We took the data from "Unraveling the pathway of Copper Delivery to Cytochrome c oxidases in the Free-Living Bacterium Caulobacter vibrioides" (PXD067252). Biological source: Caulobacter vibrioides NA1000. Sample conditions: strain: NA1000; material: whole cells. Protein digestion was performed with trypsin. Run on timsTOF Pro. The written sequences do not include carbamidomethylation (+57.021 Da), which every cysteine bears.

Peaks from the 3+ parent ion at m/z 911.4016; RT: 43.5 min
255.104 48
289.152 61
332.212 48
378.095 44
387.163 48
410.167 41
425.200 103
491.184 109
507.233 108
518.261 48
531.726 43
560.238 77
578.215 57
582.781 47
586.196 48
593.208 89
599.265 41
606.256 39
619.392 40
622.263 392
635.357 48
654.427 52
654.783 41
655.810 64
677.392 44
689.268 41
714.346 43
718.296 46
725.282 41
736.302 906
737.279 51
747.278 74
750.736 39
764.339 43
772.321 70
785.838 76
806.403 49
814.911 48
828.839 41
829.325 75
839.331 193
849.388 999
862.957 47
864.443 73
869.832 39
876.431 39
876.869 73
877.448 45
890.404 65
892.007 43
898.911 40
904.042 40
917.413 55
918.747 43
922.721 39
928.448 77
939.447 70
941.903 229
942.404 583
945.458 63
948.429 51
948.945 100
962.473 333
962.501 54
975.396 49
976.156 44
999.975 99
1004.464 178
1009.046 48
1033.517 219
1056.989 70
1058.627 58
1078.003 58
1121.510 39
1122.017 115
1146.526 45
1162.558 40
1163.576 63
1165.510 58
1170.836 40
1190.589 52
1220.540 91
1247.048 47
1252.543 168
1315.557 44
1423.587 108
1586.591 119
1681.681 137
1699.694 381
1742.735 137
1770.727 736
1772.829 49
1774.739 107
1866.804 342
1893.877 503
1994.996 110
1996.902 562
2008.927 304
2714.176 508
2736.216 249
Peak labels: y5 at 507.23, y6 +D at 622.26, y7 +N at 736.30, y8 +L at 849.39, y8 2+ at 425.20, y9 +L at 962.47, y10 +A at 1033.52, y11 +E at 1162.56, y16 2+ at 898.91, y17 +P at 1893.88, y18 2+ +N at 1004.46, y19 2+ +F at 1078.00, y20 2+ +S at 1121.51, y22 2+ +DM(+15.99) at 1252.54, b16 2+ at 942.40, y7-H2O at 718.30, y9-NH3 at 945.46, y16-NH3 2+ at 890.40, y22-CH4SO 2+ at 1220.54, internal DDM(+15.99) at 378.10, internal RDD at 387.16
Candidate sequences:
#1 (+42.01)-ADDM(+15.99)SFNPTRDDFEALLNDSMGGR, 90%
Elemental formula: C112H170N32O44S2 | Precursor mass error: +12.4 ppm | Explained intensity: 39% | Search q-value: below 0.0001 | Protein: 30S ribosomal protein S1 (CCNA_03702, A0A0H3CCW5) | Species: Caulobacter vibrioides | Order not fixed by the main ion series: A1-D2, D3-M4, T9-F13, S20-R24